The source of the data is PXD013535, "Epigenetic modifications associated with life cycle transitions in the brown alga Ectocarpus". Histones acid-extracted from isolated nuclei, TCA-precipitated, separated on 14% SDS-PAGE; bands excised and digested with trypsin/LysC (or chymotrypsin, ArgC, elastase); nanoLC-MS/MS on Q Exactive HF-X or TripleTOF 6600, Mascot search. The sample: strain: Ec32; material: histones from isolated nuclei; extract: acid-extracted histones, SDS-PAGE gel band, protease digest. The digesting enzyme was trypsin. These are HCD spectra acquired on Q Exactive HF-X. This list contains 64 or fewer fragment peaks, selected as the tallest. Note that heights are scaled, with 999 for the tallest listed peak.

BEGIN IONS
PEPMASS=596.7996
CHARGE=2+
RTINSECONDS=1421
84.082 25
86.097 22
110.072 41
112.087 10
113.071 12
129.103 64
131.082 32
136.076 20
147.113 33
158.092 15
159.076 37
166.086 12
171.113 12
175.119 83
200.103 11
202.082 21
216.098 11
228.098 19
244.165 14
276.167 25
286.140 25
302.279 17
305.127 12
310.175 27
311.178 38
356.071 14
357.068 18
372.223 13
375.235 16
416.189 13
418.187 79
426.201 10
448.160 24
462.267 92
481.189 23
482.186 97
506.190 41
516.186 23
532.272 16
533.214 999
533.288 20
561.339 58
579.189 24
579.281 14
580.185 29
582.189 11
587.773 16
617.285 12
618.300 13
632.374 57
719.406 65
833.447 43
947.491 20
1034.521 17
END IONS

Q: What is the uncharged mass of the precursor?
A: 1191.585 Da = 2 × (m/z − 1.00728).

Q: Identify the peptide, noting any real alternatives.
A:
  GTSNNSAVSVTR | secure

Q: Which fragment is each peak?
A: y1 = 175.119, y2 = 276.167, y3 = 375.235, y4 = 462.267, y5 = 561.339, y6 = 632.374, y7 = 719.406, y8 = 833.447, y9 = 947.491, y10 = 1034.521, b2 = 159.076, y1-NH3 = 158.092, b3-H2O = 228.098, a2 = 131.082, imm. R-NH3 = 112.087

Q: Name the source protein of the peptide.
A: C3H1-type domain-containing protein (Esi_0433_0005, D7G139), residues 152 to 163.

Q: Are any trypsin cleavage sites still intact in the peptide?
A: None present.